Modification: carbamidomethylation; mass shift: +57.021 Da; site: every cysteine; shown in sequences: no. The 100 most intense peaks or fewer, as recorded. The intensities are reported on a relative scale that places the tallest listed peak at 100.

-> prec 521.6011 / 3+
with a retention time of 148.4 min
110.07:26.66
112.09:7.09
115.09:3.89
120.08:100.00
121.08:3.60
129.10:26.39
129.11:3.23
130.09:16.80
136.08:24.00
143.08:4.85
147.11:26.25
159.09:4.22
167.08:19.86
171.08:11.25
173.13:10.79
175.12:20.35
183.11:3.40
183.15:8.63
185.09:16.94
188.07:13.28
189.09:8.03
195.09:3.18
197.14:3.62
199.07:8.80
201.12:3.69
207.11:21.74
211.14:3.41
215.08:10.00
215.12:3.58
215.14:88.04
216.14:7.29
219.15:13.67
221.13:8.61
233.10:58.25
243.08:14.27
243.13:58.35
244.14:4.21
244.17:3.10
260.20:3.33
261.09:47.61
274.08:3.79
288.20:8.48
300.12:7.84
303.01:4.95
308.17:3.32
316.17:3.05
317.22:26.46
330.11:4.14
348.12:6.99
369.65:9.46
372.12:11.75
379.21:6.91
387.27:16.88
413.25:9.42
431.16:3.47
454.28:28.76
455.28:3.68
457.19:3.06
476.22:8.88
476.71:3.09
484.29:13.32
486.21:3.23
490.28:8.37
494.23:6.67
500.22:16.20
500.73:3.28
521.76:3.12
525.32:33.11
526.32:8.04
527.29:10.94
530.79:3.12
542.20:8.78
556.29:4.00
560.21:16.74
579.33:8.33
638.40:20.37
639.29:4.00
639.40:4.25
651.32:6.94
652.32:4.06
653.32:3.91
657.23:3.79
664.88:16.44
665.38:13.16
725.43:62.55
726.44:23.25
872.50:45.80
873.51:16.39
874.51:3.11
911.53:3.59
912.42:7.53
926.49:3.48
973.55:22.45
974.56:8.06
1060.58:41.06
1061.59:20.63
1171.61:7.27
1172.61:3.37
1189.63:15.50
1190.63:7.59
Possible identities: {"IEMESTFSLAHGLK": "99%"}
Molecular formula: C69H111N17O22S
Bond coverage: 12 of 13
Source protein: Mucin-16 (MUC16, Q8WXI7)
Organism: Homo sapiens
Order not fixed by the main ion series: I1-E2
Fragment assignments: 147.11 = y1 | 260.20 = y2 | 317.22 = y3 | 454.28 = y4 | 525.32 = y5 | 638.40 = y6 | 725.43 = y7 | 872.50 = y8 | 973.55 = y9 | 1060.58 = y10 | 530.79 = y10^2 | 1189.63 = y11 | 243.13 = b2 | 129.10 = y1-18 | 130.09 = y1-17 | 1171.61 = y11-18 | 215.14 = a2 | 171.08 = int ST-18 | 173.13 = int SL-28 | 183.11 = int SL-18 | 189.09 = int ST | 195.09 = int HG | 201.12 = int SL | 233.10 = int EM-28 | 243.08 = int EM-18 | 261.09 = int EM | 308.17 = int HGL | 330.11 = int MES-18 | 348.12 = int MES | 379.21 = int LAHG | 110.07 = immonium H | 120.08 = immonium F | 121.08 = immonium F+i | 216.14 = a2+i | 244.14 = b2+i | 455.28 = y4+i | 526.32 = y5+i | 639.40 = y6+i | 726.44 = y7+i | 873.51 = y8+i | 874.51 = y8+2i | 1061.59 = y10+i | 1172.61 = y11-18+i | 1190.63 = y11+i

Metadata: Origin (species): Homo sapiens. Sample details: material: high-grade serous ovarian tumour tissue; clinical group: high-grade serous ovarian cancer. The proteins were cleaved with trypsin. For these spectra the fragmentation method was HCD.